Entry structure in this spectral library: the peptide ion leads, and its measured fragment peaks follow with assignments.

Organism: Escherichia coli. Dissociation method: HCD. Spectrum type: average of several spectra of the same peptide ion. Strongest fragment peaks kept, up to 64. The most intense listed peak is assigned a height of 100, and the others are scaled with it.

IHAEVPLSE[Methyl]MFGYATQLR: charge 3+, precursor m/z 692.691
(143.118) 6
(157.133) 12
(175.120) 32 y1
(183.149) 11 internal PL-CO
(185.129) 13
(185.165) 28
(197.129) 8 internal VP
(201.088) 6 internal AE
(201.124) 7 internal LS
(211.145) 8 internal PL
(213.160) 10
(215.140) 6
(217.135) 6
(227.103) 7
(245.131) 9
(251.122) 6
(251.151) 15 b2
(280.166) 9 internal PLS-H2O
(288.204) 16 y2
(298.178) 7 internal PLS
(322.189) 8 b3
(331.188) 7
(415.233) 6 b8-H2O++
(416.264) 8 y3
(437.217) 7 internal HAEV
(451.229) 10 b4
(463.251) 11
(465.248) 9
(486.762) 10 b9-H2O++
(517.311) 29 y4
(550.301) 29 b5
(562.317) 10
(564.315) 35
(588.347) 44 y5
(589.343) 10 y5 isotope
(642.829) 8
(675.362) 6
(709.389) 14
(751.410) 28 y6
(754.455) 10
(757.467) 14
(760.431) 8 b7
(774.442) 6
(790.411) 6
(808.433) 100 y7
(829.459) 15 b8-H2O
(831.450) 6
(839.517) 6
(847.465) 7 b8
(856.503) 6
(867.533) 10
(870.527) 7
(887.469) 6
(955.501) 49 y8
(963.547) 6
(972.510) 11 b9-H2O
(990.528) 28 b9
(999.581) 8
(1027.565) 6
(1086.542) 14 y9
(1109.546) 15
(1121.557) 11 b10
(1122.575) 9 b10 isotope
(1199.661) 6
Confidence: 95%

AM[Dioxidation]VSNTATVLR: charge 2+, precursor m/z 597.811
(84.044) 5
(84.081) 18
(86.097) 33 imm(L/I)
(87.055) 4 imm(N)
(101.071) 5
(102.055) 3
(104.052) 4 imm(M)
(110.071) 27
(112.086) 4 imm(R-NH3)
(113.071) 5
(120.081) 10
(127.087) 21
(129.102) 31
(130.086) 10
(136.042) 8
(136.076) 20
(138.054) 10
(141.065) 3
(143.117) 3
(147.113) 18
(155.081) 3
(157.133) 4
(158.092) 6 y1-NH3
(159.076) 6
(173.128) 4 internal TV-CO
(175.119) 37 y1
(185.164) 4
(186.087) 4
(186.122) 3
(187.070) 5
(187.107) 6 internal VS
(193.096) 4
(201.122) 5 internal TV
(202.052) 5
(207.080) 26 a2
(219.079) 8
(235.074) 100 b2
(235.110) 7
(241.128) 5
(243.107) 5
(244.091) 5
(251.149) 4
(288.202) 7 y2
(311.169) 4
(334.142) 8 b3
(387.267) 4 y3
(488.319) 8 y4
(506.259) 7
(533.283) 77
(559.357) 13 y5
(569.299) 5
(576.281) 4
(627.286) 5
(660.404) 12 y6
(661.396) 4
(757.412) 4 y7-NH3
(774.451) 16 y7
(785.444) 6
(839.359) 4
(843.455) 3
(844.451) 7 y8-NH3
(861.478) 36 y8
(943.501) 4
(960.547) 21 y9
Confidence: 99%